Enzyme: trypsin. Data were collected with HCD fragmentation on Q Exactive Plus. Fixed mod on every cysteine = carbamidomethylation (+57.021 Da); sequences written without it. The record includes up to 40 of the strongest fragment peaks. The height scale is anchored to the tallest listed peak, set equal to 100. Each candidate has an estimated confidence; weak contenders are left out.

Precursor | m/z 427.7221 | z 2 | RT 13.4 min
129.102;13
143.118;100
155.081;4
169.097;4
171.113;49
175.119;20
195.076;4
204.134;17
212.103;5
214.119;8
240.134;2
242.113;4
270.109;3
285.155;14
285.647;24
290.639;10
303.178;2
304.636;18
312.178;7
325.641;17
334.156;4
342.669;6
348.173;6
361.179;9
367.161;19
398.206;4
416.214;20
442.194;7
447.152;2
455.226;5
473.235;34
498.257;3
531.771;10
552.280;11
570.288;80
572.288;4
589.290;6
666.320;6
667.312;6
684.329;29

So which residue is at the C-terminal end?
K (lysine).

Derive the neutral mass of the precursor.
853.430 Da, obtained as 2 × (m/z − 1.00728).

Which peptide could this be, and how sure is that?
AVNPGPDGK 99%

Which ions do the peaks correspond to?
129.102 is y(1)-H2O, 143.118 is a(2), 155.081 is int. PG, 171.113 is b(2), 204.134 is y(2), 212.103 is int. NP, 214.119 is int. VN, 270.109 is int. GPD, 285.155 is b(3), 285.647 is y(6)++, 334.156 is y(7)-NH3++, 342.669 is y(7)++, 367.161 is int. PGPD, 398.206 is y(4)-H2O, 416.214 is y(4), 455.226 is y(5)-H2O, 473.235 is y(5), 552.280 is y(6)-H2O, 570.288 is y(6), 666.320 is y(7)-H2O, 684.329 is y(7)

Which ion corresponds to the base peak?
The ion observed at m/z 143.118 is a(2). It represents the first 2 residues (AV), charge 1+, minus CO.